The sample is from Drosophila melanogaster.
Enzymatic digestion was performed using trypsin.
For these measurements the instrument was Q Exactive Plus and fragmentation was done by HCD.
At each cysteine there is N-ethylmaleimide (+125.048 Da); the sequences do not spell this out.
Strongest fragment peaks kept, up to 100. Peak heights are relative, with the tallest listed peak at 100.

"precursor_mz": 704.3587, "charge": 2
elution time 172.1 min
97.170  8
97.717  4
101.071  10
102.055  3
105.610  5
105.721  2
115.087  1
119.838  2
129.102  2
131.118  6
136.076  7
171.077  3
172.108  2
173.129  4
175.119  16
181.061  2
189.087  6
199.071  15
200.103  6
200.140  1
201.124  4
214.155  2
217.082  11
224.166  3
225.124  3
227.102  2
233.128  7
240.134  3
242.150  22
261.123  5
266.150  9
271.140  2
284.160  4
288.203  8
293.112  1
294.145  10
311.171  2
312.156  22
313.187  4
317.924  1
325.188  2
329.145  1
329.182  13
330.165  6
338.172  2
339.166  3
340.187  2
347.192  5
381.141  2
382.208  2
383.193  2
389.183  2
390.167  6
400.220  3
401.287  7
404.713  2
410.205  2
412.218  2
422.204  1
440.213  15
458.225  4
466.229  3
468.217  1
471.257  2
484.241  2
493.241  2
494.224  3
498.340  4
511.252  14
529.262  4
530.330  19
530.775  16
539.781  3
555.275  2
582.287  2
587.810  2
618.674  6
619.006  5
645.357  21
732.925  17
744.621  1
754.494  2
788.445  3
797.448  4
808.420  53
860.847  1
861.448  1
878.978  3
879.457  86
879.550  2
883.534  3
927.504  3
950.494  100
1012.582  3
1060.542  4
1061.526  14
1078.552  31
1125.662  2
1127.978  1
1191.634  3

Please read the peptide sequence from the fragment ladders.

Precursor record: m/z 704.3587 | charge 2+ | neutral mass 1406.703 Da.

Reading the y ions from the C-terminus, with water plus a proton (19.018) as the start:
y1 175.119: +156.101 = R
y2 288.203: +113.084 = L/I
y3 401.287: +113.084 = L/I
y4 530.330: +129.043 = E
y5 645.357: +115.027 = D
y6 808.420: +163.063 = Y
y7 879.457: +71.037 = A
y8 950.494: +71.037 = A
y9 1078.552: +128.058 = Q
y10 1191.634: +113.082 = L/I
Taking the last y ion from MH+ leaves 216.08 = a gap, perhaps D + T, or E + S

b ladder (N-terminus first), start = proton (1.007):
b2 217.082: +216.075 = a gap, perhaps D + T, or E + S
b3 330.165: +113.083 = L/I
b4 458.225: +128.060 = Q
b5 529.262: +71.037 = A

Putting the steps together: [216.075 Da]LQAAYDELLR. This is not a full sequence. L is written for L/I.

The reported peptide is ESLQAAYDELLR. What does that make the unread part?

- ES: calculated 216.075, observed 216.075
The whole peptide comes to 1406.704 Da, against 1406.703 measured.

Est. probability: 99%
Marked peaks: immonium Q at 101.071 | a(1) at 102.055 | immonium Y at 136.076 | internal QA-CO at 172.108 | internal SL-CO at 173.129 | y(1) at 175.119 | a(2) at 189.087 | b(2)-H2O at 199.071 | internal QA at 200.103 | internal SL at 201.124 | internal LQ-CO at 214.155 | b(2) at 217.082 | internal LQ at 242.150 | internal QAA at 271.140 | y(2) at 288.203 | internal SLQ-H2O at 311.171 | b(3)-H2O at 312.156 | internal LQA at 313.187 | internal SLQ at 329.182 | b(3) at 330.165 | internal SLQA at 400.220 | y(3) at 401.287 | y(6)^2+ at 404.713 | b(4)-H2O at 440.213 | b(4) at 458.225 | b(5)-H2O at 511.252 | b(5) at 529.262 | y(4) at 530.330 | y(9)-H2O^2+ at 530.775 | y(9)^2+ at 539.781 | b(6)-H2O at 582.287 | y(10)-NH3^2+ at 587.810 | y(5) at 645.357 | y(6) at 808.420 | y(7)-H2O at 861.448 | y(7) at 879.457 | y(8) at 950.494 | y(9)-H2O at 1060.542 | y(9)-NH3 at 1061.526 | y(9) at 1078.552 | y(10) at 1191.634
Probably mixed in: GSLPYEPELLEEQKPLLR, charge 3, m/z 704.38; its peaks: y(4) at 498.340 | y(6) at 754.494 | y(7) at 883.534 | y(8) at 1012.582 | y(9) at 1125.662